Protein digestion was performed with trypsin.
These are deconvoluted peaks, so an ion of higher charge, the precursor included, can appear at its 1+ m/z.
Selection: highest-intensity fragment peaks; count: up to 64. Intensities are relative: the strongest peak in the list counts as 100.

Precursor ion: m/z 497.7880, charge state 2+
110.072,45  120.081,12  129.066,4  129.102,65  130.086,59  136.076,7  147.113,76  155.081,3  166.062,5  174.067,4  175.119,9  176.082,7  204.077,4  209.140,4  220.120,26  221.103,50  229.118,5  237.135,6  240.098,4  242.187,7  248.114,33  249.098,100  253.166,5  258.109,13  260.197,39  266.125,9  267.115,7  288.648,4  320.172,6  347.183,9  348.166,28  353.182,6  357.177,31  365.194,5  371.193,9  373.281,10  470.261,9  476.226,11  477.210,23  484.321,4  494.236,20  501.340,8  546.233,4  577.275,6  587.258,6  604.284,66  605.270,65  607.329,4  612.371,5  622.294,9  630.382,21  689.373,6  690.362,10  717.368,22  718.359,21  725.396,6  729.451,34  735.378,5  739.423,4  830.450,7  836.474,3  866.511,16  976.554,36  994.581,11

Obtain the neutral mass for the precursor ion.
993.561 Da, which is the difference m/z − 1.00728 multiplied by 2.

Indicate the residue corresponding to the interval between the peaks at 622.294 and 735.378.
The step is 113.084; leucine or isoleucine (L/I) has residue mass 113.084 and matches it.

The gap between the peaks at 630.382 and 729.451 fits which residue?
The residue mass of valine (V) is 99.068, which matches the gap of 99.069.

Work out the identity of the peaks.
[(110.07, "imm H"), (129.10, "y1-H2O+"), (130.09, "y1-NH3+"), (147.11, "y1+"), (209.14, "int. HV-CO"), (229.12, "int. VE"), (237.14, "int. HV"), (240.10, "int. EQ-H2O"), (242.19, "y2-H2O+"), (248.11, "b2-H2O+"), (249.10, "b2-NH3+"), (258.11, "int. EQ"), (260.20, "y2+"), (266.13, "b2+"), (347.18, "b3-H2O+"), (348.17, "b3-NH3+"), (353.18, "int. EQI-H2O"), (357.18, "int. VEQ"), (365.19, "b3+"), (371.19, "int. EQI"), (373.28, "y3+"), (470.26, "int. VEQI"), (476.23, "b4-H2O+"), (477.21, "b4-NH3+"), (494.24, "b4+"), (501.34, "y4+"), (604.28, "b5-H2O+"), (605.27, "b5-NH3+"), (612.37, "y5-H2O+"), (622.29, "b5+"), (630.38, "y5+"), (717.37, "b6-H2O+"), (718.36, "b6-NH3+"), (729.45, "y6+"), (735.38, "b6+"), (830.45, "b7-H2O+"), (866.51, "y7+")]

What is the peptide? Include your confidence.
QHVEQILK
Confidence in the match: 99%

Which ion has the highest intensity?
m/z 249.098: b2-NH3+, the first 2 residues (QH), charge 1+ after loss of ammonia.

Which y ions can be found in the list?
y1, y2, y3, y4, y5, y6 and y7.